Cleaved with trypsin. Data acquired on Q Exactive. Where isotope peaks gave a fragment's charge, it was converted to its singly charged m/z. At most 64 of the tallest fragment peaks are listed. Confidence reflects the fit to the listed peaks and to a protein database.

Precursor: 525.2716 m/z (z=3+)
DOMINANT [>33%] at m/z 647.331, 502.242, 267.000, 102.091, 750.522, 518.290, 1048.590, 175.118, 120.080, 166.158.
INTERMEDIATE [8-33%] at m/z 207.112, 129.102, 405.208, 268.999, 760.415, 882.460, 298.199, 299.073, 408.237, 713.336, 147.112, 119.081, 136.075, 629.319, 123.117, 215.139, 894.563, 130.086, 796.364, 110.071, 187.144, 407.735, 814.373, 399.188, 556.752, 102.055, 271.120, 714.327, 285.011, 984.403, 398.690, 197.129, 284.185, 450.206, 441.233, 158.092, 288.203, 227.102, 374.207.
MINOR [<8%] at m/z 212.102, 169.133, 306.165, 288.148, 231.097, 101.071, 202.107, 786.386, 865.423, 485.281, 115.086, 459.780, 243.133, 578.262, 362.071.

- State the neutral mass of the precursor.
  By the relation M = (m/z − 1.00728) × 3, M is 1572.793 Da.

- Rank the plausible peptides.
  MRVDPNTLELTER
Confidence in the match: almost certain

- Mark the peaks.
  175.118 (y1); 405.208 (y3); 518.290 (y4); 647.331 (y5); 760.415 (y6); 288.148 (b2); 502.242 (b4); 713.336 (b6); 158.092 (y1-NH3); 629.319 (y5-H2O); 271.120 (b2-NH3); 796.364 (b7-H2O); 398.690 (b7-H2O(2+)); 102.055 (immonium E)

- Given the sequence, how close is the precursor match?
  m/z (calc) = 525.2716; error = 0.0 ppm.

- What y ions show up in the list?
  y1, y3, y4, y5 and y6.

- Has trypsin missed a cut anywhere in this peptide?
  1 altogether: after R2.